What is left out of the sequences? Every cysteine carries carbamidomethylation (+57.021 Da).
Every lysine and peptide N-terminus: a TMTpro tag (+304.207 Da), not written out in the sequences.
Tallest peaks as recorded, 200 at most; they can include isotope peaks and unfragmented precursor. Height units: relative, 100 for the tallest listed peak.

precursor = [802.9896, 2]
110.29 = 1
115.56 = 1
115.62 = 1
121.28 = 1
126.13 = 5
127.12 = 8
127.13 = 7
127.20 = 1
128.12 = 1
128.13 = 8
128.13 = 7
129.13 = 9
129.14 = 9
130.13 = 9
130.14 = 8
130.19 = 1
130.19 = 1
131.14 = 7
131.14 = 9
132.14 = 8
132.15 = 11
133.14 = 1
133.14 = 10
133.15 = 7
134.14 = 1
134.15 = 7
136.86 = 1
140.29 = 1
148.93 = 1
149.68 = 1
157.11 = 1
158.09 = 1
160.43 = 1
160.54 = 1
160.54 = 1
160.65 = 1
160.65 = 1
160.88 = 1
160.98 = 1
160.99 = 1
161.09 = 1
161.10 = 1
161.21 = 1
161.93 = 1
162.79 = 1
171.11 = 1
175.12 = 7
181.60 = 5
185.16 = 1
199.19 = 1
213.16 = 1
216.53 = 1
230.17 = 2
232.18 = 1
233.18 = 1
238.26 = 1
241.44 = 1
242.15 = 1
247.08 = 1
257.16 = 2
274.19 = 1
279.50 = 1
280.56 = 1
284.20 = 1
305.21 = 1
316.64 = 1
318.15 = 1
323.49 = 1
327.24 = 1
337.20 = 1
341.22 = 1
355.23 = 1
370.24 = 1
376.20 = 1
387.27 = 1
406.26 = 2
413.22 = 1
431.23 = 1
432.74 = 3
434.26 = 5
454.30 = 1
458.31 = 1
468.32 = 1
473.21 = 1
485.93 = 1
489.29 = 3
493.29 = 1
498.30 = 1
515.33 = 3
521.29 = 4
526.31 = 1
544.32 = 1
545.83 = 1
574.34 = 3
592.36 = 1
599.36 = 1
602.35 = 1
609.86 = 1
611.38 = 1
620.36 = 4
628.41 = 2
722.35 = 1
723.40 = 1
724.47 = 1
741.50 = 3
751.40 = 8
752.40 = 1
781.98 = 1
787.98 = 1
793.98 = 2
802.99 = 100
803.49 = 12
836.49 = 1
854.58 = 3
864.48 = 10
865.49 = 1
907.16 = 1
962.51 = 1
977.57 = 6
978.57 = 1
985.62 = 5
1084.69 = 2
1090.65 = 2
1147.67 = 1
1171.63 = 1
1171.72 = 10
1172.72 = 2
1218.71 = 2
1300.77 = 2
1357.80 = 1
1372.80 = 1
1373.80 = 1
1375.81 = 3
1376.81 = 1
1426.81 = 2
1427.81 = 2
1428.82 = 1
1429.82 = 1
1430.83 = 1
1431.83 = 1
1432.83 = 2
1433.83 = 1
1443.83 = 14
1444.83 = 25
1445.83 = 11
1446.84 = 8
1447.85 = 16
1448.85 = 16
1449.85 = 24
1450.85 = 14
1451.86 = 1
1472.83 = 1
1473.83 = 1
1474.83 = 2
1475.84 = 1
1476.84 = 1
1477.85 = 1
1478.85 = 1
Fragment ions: 175.12 y1, 274.19 y2, 387.27 y3, 458.31 y4, 515.33 y5, 628.41 y6, 741.50 y7, 854.58 y8, 985.62 y9, 1084.69 y10, 1171.72 y11, 434.26 b1, 521.29 b2, 620.36 b3, 751.40 b4, 864.48 b5, 977.57 b6, 1090.65 b7, 1147.67 b8, 1218.71 b9, 157.11 y1-H2O, 158.09 y1-NH3, 257.16 y2-NH3, 370.24 y3-NH3, 498.30 y5-NH3, 611.38 y6-NH3, 724.47 y7-NH3, 602.35 b3-H2O, 406.26 a1, 493.29 a2, 592.36 a3, 723.40 a4, 836.49 a5, 793.98 precursor-H2O 2+, 802.99 precursor 2+, 242.15 IGA internal, 284.20 IIG internal, 318.15 SVM internal, 341.22 GALV internal, 355.23 IIGA internal, 431.23 SVMI internal, 305.21 tag ion, 126.13 reporter, 127.12 reporter, 127.13 reporter, 128.12 reporter, 128.13 reporter, 128.13 reporter, 129.13 reporter, 129.14 reporter, 130.13 reporter, 130.14 reporter, 131.14 reporter, 131.14 reporter, 132.14 reporter, 132.15 reporter, 133.14 reporter, 133.14 reporter, 133.15 reporter, 134.14 reporter, 134.15 reporter, 752.40 b4 isotope, 803.49 precursor 2+ isotope, 865.49 b5 isotope, 978.57 b6 isotope, 1172.72 y11 isotope
Best hit: ESVMIIIGALVR
Conf.: 0.99
Calculated mass: 1603.9656 Da
Precursor mass error: -0.6 ppm
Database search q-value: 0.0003

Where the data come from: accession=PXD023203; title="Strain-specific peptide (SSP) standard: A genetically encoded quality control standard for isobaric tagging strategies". Organism(s): Mus musculus. Recorded for this sample: material: liver; mixed channels: liver from 8 mouse strains (129S1/SvImJ, A/J, C57BL/6J, CAST/EiJ, NOD/ShiLtJ, NZO/HlLtJ, PWK/PhJ, WSB/EiJ). enzyme=trypsin. MS2 spectra: HCD, acquired on Orbitrap Eclipse.